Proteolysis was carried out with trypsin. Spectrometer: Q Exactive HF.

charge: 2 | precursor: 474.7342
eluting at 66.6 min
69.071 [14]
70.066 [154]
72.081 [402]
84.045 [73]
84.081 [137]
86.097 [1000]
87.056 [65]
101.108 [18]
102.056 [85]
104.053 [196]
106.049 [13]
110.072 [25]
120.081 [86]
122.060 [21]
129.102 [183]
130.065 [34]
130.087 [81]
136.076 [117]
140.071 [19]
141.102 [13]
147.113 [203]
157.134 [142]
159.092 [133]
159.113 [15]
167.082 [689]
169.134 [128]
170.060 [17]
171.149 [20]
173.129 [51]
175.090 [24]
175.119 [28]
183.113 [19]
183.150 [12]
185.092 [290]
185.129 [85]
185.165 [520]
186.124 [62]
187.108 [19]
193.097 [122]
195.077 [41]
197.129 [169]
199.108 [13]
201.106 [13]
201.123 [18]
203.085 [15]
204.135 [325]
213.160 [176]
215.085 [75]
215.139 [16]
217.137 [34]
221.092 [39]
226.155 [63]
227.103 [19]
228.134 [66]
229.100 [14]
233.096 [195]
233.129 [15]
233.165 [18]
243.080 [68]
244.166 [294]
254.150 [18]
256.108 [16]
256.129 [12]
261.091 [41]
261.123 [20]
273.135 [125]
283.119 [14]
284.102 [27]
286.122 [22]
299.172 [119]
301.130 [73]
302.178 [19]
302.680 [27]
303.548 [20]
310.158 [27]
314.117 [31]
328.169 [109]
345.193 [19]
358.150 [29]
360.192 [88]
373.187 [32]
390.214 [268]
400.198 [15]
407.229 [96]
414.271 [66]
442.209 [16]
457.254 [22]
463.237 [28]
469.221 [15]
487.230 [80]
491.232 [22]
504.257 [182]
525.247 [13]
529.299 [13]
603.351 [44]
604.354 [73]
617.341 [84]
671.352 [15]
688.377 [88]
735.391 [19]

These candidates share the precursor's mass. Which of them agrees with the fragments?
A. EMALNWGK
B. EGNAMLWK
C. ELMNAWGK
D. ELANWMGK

A

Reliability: 99%
Fragment assignments:
- imm(E-18), 84.045
- imm(K-17), 84.081
- imm(L/I), 86.097
- imm(N), 87.056
- imm(K), 101.108
- a1, 102.056
- imm(M), 104.053
- y1-18, 129.102
- y1-17, 130.087
- y1, 147.113
- imm(W), 159.092
- y2-18, 186.124
- y2-17, 187.108
- y2, 204.135
- a2, 233.096
- b2-18, 243.080
- b2, 261.091
- int ALN, 299.172
- b3-18, 314.117
- int NWG, 358.150
- y3-17, 373.187
- y3, 390.214
- y4-17, 487.230
- y4, 504.257
- y5, 617.341
- y6-17, 671.352
- y6, 688.377